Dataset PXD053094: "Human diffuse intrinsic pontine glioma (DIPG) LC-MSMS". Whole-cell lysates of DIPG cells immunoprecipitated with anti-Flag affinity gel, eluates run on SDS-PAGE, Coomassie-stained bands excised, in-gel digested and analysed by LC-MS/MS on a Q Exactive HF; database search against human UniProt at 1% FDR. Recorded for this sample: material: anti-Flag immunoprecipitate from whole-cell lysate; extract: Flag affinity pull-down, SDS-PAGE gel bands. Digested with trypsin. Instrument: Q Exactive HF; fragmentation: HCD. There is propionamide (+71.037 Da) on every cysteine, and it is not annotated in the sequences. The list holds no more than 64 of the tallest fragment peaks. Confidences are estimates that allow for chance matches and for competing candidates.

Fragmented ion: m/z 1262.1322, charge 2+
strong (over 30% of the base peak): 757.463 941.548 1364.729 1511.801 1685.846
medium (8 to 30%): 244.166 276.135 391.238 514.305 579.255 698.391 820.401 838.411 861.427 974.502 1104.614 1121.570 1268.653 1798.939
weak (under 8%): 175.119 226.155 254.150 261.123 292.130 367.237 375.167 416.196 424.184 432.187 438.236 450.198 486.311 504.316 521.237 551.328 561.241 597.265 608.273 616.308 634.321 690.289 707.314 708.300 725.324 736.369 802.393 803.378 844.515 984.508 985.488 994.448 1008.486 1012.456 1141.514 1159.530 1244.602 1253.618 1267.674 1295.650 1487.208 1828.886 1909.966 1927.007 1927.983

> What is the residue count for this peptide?
Residue count: 22.

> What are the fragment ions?
y2-H2O (226.155); y2 (244.166); int(PGV) (254.150); int(PY) (261.123); int(FQ) (276.135); b3 (292.130); int(PGVL) (367.237); y3 (391.238); int(QLC) (416.196); b5-H2O (432.187); int(PSPGV) (438.236); b5 (450.198); y4-H2O (486.311); y4 (504.316); int(PGVLF) (514.305); int(PYYP) (521.237); b6-H2O (579.255); b6 (597.265); int(PYYPS) (608.273); b7-H2O (707.314); b7-NH3 (708.300); b7 (725.324); y7 (757.463); b8-H2O (820.401); b8 (838.411); y9 (941.548); b9-H2O (994.448); b9 (1012.456); y10 (1104.614); b10-H2O (1141.514); b10 (1159.530); precursor-NH3^2+ (1253.618); y11 (1267.674); y12 (1364.729); y13 (1511.801); y14 (1685.846); y15 (1798.939); y16-NH3 (1909.966); y16 (1927.007)

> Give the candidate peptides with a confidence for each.
GFSGTFQLCFPYYPSPGVLFPK
P(correct): 99%
Lower-ranked matches: none